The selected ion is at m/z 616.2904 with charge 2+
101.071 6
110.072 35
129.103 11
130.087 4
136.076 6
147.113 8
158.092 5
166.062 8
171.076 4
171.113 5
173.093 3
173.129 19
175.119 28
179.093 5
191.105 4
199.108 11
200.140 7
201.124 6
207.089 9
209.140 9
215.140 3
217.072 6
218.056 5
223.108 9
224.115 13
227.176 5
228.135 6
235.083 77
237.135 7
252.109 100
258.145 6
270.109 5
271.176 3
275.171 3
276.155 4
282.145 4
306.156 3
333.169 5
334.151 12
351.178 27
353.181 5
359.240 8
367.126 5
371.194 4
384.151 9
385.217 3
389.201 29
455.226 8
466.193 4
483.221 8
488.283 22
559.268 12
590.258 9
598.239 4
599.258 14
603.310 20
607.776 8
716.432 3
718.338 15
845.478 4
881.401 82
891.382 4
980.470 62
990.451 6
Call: NHVYDDEALR
Estimated probability: 0.99
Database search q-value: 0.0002; Precursor neutral mass: 1230.566 Da
Assignments: 110.072 = imm(H), 136.076 = imm(Y), 158.092 = y1-NH3+, 175.119 = y1+, 209.140 = internal HV-CO, 224.115 = a2+, 235.083 = b2-NH3+, 237.135 = internal HV, 252.109 = b2+, 271.176 = y2-NH3+, 333.169 = b3-H2O+, 334.151 = b3-NH3+, 351.178 = b3+, 359.240 = y3+, 488.283 = y4+, 559.268 = y9++, 603.310 = y5+, 607.776 = parent-NH3++, 718.338 = y6+, 881.401 = y7+, 980.470 = y8+

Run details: Protease for the digest: trypsin. Instrument of acquisition: Q Exactive.